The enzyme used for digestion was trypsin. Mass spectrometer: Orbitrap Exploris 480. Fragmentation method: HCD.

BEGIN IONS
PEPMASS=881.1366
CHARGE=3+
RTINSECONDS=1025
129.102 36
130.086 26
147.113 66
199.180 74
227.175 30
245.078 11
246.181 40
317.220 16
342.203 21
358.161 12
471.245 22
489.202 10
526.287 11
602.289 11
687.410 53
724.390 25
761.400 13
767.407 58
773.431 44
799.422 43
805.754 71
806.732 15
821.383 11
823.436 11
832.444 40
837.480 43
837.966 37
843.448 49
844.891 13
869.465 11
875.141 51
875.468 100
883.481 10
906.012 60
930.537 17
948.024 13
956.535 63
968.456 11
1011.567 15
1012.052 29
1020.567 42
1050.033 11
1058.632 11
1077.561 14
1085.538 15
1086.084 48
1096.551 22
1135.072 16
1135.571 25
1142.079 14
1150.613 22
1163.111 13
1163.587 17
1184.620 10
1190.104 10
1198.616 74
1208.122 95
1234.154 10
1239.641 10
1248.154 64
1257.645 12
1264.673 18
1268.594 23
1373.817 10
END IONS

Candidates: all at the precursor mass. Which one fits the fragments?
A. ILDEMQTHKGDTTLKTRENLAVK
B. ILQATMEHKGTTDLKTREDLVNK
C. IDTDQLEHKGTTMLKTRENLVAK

Answer: A
The b and y ion matches total 26 for A, 5 for B and 7 for C.

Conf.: 0.99
Peaks accounted for: 875.468 prec-NH3+++ | 1208.122 y21++ | 1198.616 b21++ | 199.180 a2 | 805.754 y21+++ | 147.113 y1 | 1248.154 b22++ | 956.535 y17++ | 906.012 y16++ | 767.407 y20+++ | 687.410 y12++ | 875.141 prec-H2O+++ | 843.448 y22+++ | 1086.084 y19++ | 773.431 y14++ | 837.480 y15++ | 1020.567 y18++ | 246.181 y2 | 129.102 y1-H2O | 227.175 b2 | 1012.052 y18-NH3++ | 130.086 y1-NH3 | 1135.571 b10-H2O | 1268.594 b11 | 1096.551 b9 | 1150.613 y20++ | 471.245 b4 | 342.203 b3 | 1264.673 y22++ | 930.537 y8 | 317.220 y3 | 1011.567 y18-H2O++ | 1077.561 y19-NH3++ | 1142.079 y20-NH3++ | 1163.111 b20++ | 948.024 y17-NH3++ | 358.161 int(LDE) | 245.078 int(DE) | 602.289 b5 | 968.456 b8 | 1058.632 y9 | 489.202 int(LDEM) | 1190.104 b21-NH3++ | 1239.641 b22-NH3++ | 1373.817 y12